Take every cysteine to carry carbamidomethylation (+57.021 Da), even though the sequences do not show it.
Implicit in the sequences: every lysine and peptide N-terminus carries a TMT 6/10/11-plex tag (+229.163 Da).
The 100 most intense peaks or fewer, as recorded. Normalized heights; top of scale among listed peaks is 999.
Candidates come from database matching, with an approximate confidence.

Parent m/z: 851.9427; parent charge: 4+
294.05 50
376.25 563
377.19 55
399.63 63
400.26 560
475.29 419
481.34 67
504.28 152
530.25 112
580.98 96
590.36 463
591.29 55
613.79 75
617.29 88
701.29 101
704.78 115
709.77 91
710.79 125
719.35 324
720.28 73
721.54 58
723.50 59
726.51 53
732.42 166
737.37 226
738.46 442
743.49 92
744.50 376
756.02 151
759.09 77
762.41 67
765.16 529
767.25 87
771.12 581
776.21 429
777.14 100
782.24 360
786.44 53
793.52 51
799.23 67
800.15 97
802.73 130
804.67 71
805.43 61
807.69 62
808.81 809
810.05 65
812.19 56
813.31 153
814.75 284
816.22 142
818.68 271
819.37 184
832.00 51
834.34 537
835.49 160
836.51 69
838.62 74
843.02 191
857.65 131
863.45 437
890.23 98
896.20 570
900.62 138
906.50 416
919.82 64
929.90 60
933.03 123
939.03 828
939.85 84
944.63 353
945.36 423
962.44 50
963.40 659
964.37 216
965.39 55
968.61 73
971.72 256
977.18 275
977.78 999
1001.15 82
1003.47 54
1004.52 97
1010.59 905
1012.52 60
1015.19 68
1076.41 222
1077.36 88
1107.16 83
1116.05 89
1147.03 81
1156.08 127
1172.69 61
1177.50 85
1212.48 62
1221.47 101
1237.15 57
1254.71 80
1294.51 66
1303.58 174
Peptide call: KPDGVKES[+79.9663]TESSNTTIEDEDVK - low; else KPDGVKESTES[+79.9663]SNTTIEDEDVK - very low; else KPDGVKESTESS[+79.9663]NTTIEDEDVK - very low; else KPDGVKEST[+79.9663]ESSNTTIEDEDVK - very low
The peaks do not settle the modification site.
Protein: Calcium/calmodulin-dependent protein kinase type II subunit delta (CAMK2D, Q13557)
Position in protein: 323-344
What each peak is under the best match: 977.78: b20+++ or b21-H3PO4+++ | 1010.59: b21+++ | 939.03: b19+++ | 963.40: y6 | 896.20: b18+++ | 376.25: y1 | 400.26: b3++ | 834.34: y5 | 590.36: y3 | 475.29: y2 | 719.35: y4 | 1076.41: y7 | 964.37: y6 M+1 | 1303.58: y19++ | 835.49: y5 M+1 | 756.02: b8-H3PO4++ | 1156.08: b15-H2O++ | 1221.47: b16++ | 1116.05: b15-H3PO4++ | 1077.36: y7 M+1 | 1177.50: y8 | 1254.71: y19-H3PO4++ | 720.28: y4 M+1 | 1015.19: b13-H3PO4++ | 1172.69: b16-H3PO4++ | 721.54: b7++ | 1237.15: b17-H3PO4++ | 591.29: y3 M+1 | 377.19: y1 M+1

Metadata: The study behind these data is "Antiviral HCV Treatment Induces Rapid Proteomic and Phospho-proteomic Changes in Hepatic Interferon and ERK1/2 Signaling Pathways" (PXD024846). Species of origin: Homo sapiens. Sample conditions: material: liver biopsy; clinical group: chronic hepatitis C virus infection; treatment: before and after direct-acting antiviral therapy mixed in TMT plex. What were the spectra measured on? Orbitrap Fusion. The fragment scans are low resolution (about ±0.5 m/z).